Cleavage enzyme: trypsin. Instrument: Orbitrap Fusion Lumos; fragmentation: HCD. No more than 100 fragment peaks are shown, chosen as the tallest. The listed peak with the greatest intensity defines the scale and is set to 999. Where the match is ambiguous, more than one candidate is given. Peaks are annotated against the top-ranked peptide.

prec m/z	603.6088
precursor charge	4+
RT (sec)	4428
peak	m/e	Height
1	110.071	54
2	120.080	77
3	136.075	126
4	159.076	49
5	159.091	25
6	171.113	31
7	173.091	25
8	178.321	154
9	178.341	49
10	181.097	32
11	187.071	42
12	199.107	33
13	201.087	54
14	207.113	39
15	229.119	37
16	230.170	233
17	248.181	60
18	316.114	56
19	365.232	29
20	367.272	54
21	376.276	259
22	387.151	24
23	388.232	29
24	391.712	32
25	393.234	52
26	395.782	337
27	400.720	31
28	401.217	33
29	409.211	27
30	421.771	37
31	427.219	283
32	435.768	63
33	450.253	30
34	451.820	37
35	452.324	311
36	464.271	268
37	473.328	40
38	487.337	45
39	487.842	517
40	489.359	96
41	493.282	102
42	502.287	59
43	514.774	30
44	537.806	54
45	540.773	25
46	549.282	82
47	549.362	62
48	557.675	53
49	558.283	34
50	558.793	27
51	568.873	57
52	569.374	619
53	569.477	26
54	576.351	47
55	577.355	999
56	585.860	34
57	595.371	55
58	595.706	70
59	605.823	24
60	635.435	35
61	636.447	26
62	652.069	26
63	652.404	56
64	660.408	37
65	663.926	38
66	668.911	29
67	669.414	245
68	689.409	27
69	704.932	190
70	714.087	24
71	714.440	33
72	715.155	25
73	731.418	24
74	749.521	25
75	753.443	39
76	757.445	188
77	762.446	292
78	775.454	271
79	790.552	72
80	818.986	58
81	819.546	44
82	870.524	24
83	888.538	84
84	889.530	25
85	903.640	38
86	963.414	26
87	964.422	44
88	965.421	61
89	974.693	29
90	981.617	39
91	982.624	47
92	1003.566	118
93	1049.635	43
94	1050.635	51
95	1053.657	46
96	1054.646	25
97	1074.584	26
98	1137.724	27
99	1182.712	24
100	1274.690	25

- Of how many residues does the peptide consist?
  Peptide length = 16 residues.

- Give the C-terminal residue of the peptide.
  Lysine [K].

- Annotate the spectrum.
  y1 +K(tmt) = 376.276 | y2^2+ +K(tmt) = 367.272 | y3 +G = 790.552 | y3^2+ = 395.782 | y4 +I = 903.640 | y4^2+ = 452.324 | y5^2+ +A = 487.842 | y6^2+ +Y = 569.374 | y8^2+ +EA = 669.414 | y9^2+ +A = 704.932 | y10^2+ +D = 762.446 | y11^2+ +I = 818.986 | b1 +(tmt)-Y = 393.234 | b2 +A = 464.271 | b3 +I = 577.355 | b5 +PT = 775.454 | b6 +I = 888.538 | b7 +D = 1003.566 | b10 +AEA = 1274.690 | y8-H2O^2+ = 660.408 | y10-H2O^2+ = 753.443 | b5-H2O = 757.445 | b6-H2O = 870.524 | a3 = 549.362 | int(DA-CO) = 159.076 | int(IG) = 171.113 | int(AE-CO) = 173.091 | int(PT-H2O) = 181.097 | int(DA) = 187.071 | int(PT) = 199.107 | int(AE) = 201.087 | int(ID) = 229.119 | int(DAE) = 316.114 | int(DAEA) = 387.151 | int(PTID) = 427.219 | immonium Y = 136.075 | whole tag = 230.170

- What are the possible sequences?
  (tmt)-YAIPTIDAEAYAIGK(tmt)K(tmt) [99%]

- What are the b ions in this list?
  b1, b2, b3, b5, b6, b7 and b10.